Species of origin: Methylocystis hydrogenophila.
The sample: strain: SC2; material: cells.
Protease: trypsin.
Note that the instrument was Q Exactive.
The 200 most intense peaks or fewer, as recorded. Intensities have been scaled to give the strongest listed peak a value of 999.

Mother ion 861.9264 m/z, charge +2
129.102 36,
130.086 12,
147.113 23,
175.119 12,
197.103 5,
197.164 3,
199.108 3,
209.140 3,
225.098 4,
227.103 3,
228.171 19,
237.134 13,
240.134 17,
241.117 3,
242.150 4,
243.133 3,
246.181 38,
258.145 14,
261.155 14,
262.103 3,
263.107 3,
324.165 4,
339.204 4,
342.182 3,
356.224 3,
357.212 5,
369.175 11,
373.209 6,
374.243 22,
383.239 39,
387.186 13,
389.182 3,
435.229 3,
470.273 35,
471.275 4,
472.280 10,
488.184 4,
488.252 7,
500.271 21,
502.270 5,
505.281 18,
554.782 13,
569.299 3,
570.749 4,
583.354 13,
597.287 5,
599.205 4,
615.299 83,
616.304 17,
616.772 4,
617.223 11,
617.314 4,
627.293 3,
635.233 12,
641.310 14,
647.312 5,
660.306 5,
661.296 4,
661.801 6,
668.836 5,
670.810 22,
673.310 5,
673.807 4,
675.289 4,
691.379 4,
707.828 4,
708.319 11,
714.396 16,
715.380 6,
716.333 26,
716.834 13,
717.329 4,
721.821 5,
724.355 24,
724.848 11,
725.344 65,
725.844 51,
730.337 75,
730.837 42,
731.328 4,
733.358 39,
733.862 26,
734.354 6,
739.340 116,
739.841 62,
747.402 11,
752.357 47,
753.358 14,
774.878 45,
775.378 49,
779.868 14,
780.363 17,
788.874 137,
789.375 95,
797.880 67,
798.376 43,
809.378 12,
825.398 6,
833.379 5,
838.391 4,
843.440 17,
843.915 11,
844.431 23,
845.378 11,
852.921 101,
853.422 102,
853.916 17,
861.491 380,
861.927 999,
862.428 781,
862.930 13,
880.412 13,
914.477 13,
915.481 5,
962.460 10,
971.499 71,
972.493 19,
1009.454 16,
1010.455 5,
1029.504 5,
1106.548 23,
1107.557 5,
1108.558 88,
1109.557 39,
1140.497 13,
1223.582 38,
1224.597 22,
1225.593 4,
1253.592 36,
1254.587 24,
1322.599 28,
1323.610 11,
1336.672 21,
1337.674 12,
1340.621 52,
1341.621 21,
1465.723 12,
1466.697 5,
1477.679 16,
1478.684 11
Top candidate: KEELDHGAEMLSHVK
ID confidence: 99%
PTMs: none | Precursor error: -1.4 ppm | Intensity explained: 79% | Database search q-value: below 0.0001 | Precursor neutral mass: 1721.838 Da | Order taken from the database: none
Assigned peaks: 129.102 is y_1-H2O, 130.086 is y_1-NH3, 147.113 is y_1, 197.103 is internal SH-CO, 209.140 is internal HV-CO, 225.098 is internal SH, 228.171 is y_2-H2O, 237.134 is internal HV, 240.134 is b_2-H2O, 241.117 is b_2-NH3, 243.133 is internal EL, 246.181 is y_2, 258.145 is b_2, 324.165 is internal SHV, 369.175 is b_3-H2O, 383.239 is y_3, 387.186 is b_3, 470.273 is y_4, 471.275 is y_4 isotope, 472.280 is a_4, 500.271 is b_4, 554.782 is y_10++, 570.749 is b_10++, 583.354 is y_5, 597.287 is b_5-H2O, 615.299 is b_5, 616.304 is b_5 isotope, 627.293 is b_11++, 661.801 is b_12-H2O++, 668.836 is y_12++, 670.810 is b_12++, 714.396 is y_6, 724.355 is y_13-H2O++, 724.848 is y_13-NH3++, 730.337 is b_13-H2O++, 730.837 is b_13-H2O++ isotope, 733.358 is y_13++, 733.862 is y_13++ isotope, 739.340 is b_13++, 739.841 is b_13++ isotope, 752.357 is b_6, 753.358 is b_6 isotope, 779.868 is b_14-H2O++, 780.363 is b_14-NH3++, 788.874 is b_14++, 789.375 is b_14++ isotope, 797.880 is y_14++, 798.376 is y_14++ isotope, 809.378 is b_7, 843.440 is y_7, 852.921 is p-H2O++, 853.422 is p-H2O++ isotope, 853.916 is p-H2O++ 2nd isotope, 861.927 is p++, 862.428 is p++ isotope, 862.930 is p++ 2nd isotope, 880.412 is b_8, 914.477 is y_8, 915.481 is y_8 isotope, 971.499 is y_9, 1009.454 is b_9, 1010.455 is b_9 isotope, 1108.558 is y_10, 1109.557 is y_10 isotope, 1140.497 is b_10, 1223.582 is y_11, 1225.593 is a_11, 1253.592 is b_11, 1254.587 is b_11 isotope, 1322.599 is b_12-H2O, 1323.610 is b_12-H2O isotope, 1336.672 is y_12, 1337.674 is y_12 isotope, 1340.621 is b_12, 1341.621 is b_12 isotope, 1465.723 is y_13, 1477.679 is b_13, 1478.684 is b_13 isotope